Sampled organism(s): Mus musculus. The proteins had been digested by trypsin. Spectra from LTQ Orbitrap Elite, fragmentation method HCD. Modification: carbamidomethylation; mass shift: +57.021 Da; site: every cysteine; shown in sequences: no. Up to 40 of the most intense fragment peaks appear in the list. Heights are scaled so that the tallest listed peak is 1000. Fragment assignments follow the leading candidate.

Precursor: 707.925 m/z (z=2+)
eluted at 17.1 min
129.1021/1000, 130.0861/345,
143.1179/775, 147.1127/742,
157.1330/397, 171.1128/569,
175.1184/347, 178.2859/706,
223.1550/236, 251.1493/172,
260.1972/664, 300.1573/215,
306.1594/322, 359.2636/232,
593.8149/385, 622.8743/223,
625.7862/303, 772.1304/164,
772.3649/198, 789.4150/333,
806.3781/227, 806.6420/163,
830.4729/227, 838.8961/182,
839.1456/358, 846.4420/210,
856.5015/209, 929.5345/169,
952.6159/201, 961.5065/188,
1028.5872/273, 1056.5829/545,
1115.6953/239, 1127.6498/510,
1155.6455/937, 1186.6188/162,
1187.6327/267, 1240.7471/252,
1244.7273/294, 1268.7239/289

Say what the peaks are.
147.1127 → y1 +K
260.1972 → y2 +L
359.2636 → y3 +V
952.6159 → y9
1115.6953 → y10 +Y
1244.7273 → y11 +E
622.8743 → y11++
171.1128 → b2 +AV
300.1573 → b3 +E
789.4150 → b7
846.4420 → b8 +G
1056.5829 → b10 +PI
1155.6455 → b11 +V
1268.7239 → b12 +L
129.1021 → y1-H2O
130.0861 → y1-NH3
143.1179 → a2
1028.5872 → a10
1127.6498 → a11

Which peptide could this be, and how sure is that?
AVEYAVRGPIVLK
Conf.: 99%

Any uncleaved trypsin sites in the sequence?
1 missed: after R7.

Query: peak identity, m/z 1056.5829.
m/z 1056.5829 is due to b10, that is, the first 10 residues (AVEYAVRGPI), charge 1+.

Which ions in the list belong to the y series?
y1, y2, y3, y9, y10 and y11.

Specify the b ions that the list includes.
b2, b3, b7, b8, b10, b11 and b12.